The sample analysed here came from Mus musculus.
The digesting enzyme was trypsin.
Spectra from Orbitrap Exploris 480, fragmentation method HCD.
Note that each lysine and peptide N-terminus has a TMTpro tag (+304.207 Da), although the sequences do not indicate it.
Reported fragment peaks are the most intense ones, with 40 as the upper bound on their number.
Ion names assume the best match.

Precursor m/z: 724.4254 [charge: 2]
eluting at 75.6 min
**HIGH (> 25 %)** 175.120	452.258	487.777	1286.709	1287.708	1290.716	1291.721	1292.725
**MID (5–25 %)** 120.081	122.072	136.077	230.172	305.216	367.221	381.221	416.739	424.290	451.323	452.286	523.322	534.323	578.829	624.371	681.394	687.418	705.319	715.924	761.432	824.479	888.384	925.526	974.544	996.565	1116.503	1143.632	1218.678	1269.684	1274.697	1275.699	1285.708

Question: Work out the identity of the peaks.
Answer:
ion	m/z
y1	175.120
y7	687.418
y8	824.479
y9	925.526
y10	996.565
b1	452.286
b2	523.322
b3	624.371
b4	761.432
b5^2	416.739
b6^2	452.258
b7	974.544
b7^2	487.777
b9-H2O^2	578.829
a1	424.290
F immonium	120.081
intact tag	305.216

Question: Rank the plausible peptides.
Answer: FATHAAALSVR [0.99]

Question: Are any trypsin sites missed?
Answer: No, none.

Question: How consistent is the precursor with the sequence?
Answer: Compared with the calculated m/z (724.4207), the error amounts to +6.5 ppm.

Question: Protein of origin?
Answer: Splicing factor, proline- and glutamine-rich (Sfpq, Q8VIJ6), residues 358 to 368.

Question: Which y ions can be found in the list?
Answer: y1, y7, y8, y9 and y10.